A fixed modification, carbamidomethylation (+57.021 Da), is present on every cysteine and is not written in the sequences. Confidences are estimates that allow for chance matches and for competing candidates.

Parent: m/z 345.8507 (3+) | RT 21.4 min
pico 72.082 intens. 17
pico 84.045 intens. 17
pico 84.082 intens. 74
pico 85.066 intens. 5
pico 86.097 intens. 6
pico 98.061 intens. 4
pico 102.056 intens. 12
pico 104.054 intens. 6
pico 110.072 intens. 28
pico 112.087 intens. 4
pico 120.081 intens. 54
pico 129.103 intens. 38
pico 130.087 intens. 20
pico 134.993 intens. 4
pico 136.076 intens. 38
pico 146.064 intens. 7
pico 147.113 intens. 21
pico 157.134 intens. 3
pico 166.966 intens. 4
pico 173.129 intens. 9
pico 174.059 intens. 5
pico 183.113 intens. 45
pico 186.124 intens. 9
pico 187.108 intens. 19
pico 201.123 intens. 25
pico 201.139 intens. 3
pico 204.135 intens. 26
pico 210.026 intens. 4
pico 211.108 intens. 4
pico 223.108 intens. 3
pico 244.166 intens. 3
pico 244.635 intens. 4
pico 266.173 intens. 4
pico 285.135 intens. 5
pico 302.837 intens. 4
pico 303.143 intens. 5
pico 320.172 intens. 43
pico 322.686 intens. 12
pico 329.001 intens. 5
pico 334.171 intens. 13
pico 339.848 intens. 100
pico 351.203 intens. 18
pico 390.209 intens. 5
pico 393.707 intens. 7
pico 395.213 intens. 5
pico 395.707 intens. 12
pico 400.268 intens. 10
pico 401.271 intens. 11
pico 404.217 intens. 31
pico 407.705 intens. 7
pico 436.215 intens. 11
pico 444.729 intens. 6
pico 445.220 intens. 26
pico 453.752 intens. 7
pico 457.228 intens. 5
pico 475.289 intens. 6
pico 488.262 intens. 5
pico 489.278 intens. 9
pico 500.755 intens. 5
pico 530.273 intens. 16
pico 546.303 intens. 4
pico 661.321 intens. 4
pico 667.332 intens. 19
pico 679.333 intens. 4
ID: EVYRHFGK
Match probability: 99%
Mods: none
Chemical formula: C48H70N14O12
Precursor mass error: +0.5 ppm
Cleavages seen: 7 of 7
Source protein: Large ribosomal subunit protein eL18 (Rpl18, P35980)
Protein positions: 147-154
Organism: Mus musculus
What each peak is: 339.848 [prec-18^3+] | 84.082 [imm K-17] | 120.081 [imm F] | 320.172 [int YR] | 129.103 [y1-18] | 136.076 [imm Y] | 404.217 [y6^2+] | 110.072 [imm H] | 445.220 [b7^2+] | 204.135 [y2] | 201.123 [a2] | 147.113 [y1] | 130.087 [y1-17] | 667.332 [b5-18] | 187.108 [y2-17] | 351.203 [y3] | 84.045 [imm E-18] | 72.082 [imm V] | 530.273 [b4-18] | 102.056 [a1] | 395.707 [y6-17^2+] | 322.686 [y5^2+] | 436.215 [b7-18^2+] | 186.124 [y2-18] | 407.705 [b6-18^2+] | 453.752 [y7^2+] | 285.135 [int HF] | 488.262 [y4] | 457.228 [int YRH] | 244.635 [y4^2+] | 211.108 [b2-18] | 112.087 [imm R-17] | 302.837 [y7^3+]

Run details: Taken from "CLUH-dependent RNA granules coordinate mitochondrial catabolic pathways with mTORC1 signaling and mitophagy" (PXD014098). Sample: Mus musculus. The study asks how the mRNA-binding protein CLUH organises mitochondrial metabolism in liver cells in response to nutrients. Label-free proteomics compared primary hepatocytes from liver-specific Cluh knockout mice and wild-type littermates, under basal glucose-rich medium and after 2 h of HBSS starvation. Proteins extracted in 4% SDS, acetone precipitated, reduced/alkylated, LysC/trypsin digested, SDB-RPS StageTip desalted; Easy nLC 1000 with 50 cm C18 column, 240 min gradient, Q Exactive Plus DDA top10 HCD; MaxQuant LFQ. Experimental condition: material: primary hepatocytes; genotype: liver-specific Cluh knockout. The proteins underwent trypsin digestion. Spectra were acquired by HCD fragmentation.